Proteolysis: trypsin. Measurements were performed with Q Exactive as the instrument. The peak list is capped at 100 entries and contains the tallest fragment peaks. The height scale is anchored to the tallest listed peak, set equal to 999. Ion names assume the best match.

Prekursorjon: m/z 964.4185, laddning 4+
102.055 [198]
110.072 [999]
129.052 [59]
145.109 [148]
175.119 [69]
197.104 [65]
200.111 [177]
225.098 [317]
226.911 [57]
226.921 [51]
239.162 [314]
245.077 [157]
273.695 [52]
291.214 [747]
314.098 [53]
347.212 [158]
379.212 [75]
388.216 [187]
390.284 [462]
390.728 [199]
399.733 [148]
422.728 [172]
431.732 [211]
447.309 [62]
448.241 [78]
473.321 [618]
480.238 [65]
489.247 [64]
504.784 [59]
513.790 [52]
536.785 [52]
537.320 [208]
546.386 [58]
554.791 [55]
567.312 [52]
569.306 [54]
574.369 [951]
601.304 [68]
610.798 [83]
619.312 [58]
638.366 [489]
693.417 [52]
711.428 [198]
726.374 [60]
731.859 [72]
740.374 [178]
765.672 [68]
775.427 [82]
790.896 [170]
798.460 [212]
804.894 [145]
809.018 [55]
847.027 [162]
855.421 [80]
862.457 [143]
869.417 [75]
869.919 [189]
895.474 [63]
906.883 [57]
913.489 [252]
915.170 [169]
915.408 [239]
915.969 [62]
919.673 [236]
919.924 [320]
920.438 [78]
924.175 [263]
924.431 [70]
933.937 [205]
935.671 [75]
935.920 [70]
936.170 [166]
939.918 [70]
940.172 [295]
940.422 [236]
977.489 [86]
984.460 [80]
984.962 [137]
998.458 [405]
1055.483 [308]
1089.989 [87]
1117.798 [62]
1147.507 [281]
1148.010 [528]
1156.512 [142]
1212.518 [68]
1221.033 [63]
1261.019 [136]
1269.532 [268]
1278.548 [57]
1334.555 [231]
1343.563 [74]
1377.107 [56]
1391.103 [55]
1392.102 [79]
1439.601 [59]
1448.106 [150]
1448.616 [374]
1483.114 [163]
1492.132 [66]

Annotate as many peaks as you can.
y_1 +K[iTRAQ4plex]	291.214
y_2 +V	390.284
y_3 +M[Oxidation]	537.320
y_4 +T	638.366
y_5 +H	775.427
y_5^2	388.216
y_6 +S	862.457
y_6^2	431.732
y_7 +D	977.489
y_7^2	489.247
b_3 +[iTRAQ4plex]-RHE	567.312
b_7^2	554.791
b_8^2 +E	619.312
b_10^2 +LE	740.374
b_11^2 +E	804.894
b_12^2 +E	869.417
b_13^2 +E	933.937
b_14^2 +E	998.458
b_15^2 +N	1055.483
b_18^2 +S[Phospho]DE	1261.019
b_21^2 +DEL	1439.601
y_3-CH4SO	473.321
y_4-CH4SO	574.369
y_5-CH4SO	711.428
y_5-H2O^2	379.212
y_6-CH4SO	798.460
y_6-CH4SO^2	399.733
y_6-H2O^2	422.728
y_7-CH4SO	913.489
y_7-H2O^2	480.238
y_8-H2O^2	536.785
y_9-H2O^2	601.304
b_8-NH3^2	610.798
b_10-NH3^2	731.859
b_16-H3PO4^2	1089.989
b_17-H3PO4^2	1147.507
b_19-H3PO4^2	1269.532
b_22-H3PO4^2	1448.106
prec-H3PO4^4	939.918
imm E	102.055
imm H	110.072
tag ion	145.109
prec-H3PO4^4 M+1	940.172
prec-H3PO4^4 M+2	940.422
b_17-H3PO4^2 M+1	1148.010
b_22-H3PO4^2 M+1	1448.616

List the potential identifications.
[iTRAQ4plex]-RHEEQQRELEEEEENS[Phospho]DEDELDSHTM[Oxidation]VK[iTRAQ4plex] [probable]; [iTRAQ4plex]-RHEEQQRELEEEEENSDEDELDS[Phospho]HTM[Oxidation]VK[iTRAQ4plex] [unlikely]
The peaks do not settle the modification site.

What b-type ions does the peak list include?
b3, b7, b8, b10, b11, b12, b13, b14, b15, b18 and b21.